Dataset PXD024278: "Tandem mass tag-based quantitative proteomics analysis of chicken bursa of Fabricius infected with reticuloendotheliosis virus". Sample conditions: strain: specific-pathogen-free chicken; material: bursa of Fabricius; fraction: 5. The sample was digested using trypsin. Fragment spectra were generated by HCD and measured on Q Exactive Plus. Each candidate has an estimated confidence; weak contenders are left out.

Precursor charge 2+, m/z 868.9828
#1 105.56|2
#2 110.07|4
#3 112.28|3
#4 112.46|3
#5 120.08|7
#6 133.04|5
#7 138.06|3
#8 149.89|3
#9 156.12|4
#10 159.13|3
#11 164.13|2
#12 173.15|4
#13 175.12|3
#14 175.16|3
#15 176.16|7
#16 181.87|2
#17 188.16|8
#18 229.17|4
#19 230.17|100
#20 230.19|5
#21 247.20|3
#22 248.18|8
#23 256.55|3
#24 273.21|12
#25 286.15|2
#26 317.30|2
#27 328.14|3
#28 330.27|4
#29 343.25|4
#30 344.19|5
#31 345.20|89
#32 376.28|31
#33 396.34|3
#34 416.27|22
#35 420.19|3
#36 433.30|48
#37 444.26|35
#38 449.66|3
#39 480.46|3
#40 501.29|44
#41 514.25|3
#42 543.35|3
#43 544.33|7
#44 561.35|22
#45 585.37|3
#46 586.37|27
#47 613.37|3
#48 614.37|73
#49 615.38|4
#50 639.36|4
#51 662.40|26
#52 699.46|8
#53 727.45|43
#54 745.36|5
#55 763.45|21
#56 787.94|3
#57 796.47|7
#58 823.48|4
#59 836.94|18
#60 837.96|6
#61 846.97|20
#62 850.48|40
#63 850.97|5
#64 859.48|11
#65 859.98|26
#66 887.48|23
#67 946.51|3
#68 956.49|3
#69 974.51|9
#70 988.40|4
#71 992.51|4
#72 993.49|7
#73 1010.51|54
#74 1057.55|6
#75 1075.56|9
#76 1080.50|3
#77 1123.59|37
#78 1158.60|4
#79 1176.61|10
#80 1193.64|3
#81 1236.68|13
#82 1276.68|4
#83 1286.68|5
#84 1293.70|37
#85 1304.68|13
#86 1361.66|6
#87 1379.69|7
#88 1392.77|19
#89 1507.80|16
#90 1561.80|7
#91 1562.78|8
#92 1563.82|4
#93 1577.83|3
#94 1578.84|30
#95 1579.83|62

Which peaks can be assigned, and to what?
376.28 (y1) | 433.30 (y2) | 561.35 (y3) | 662.40 (y4) | 763.45 (y5) | 850.48 (y6) | 1010.51 (y7) | 1123.59 (y8) | 1236.68 (y9) | 1293.70 (y10) | 1392.77 (y11) | 345.20 (b1) | 444.26 (b2) | 501.29 (b3) | 614.37 (b4) | 727.45 (b5) | 887.48 (b6) | 974.51 (b7) | 1075.56 (b8) | 1176.61 (b9) | 1304.68 (b10) | 543.35 (y3-H2O) | 544.33 (y3-NH3) | 992.51 (y7-H2O) | 993.49 (y7-NH3) | 1276.68 (y10-NH3) | 1057.55 (b8-H2O) | 1158.60 (b9-H2O) | 416.27 (a2) | 586.37 (a4) | 699.46 (a5) | 859.98 (parent-H2O++) | 133.04 (imm C(cam)) | 230.17 (tag ion)

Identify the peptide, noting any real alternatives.
(tmt)-DVGLLC(cam)STTQGK(tmt)
P(correct): 0.99

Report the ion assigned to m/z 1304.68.
m/z 1304.68 is assigned as b10, that is, the first 10 residues (DVGLLCSTTQ), charge 1+.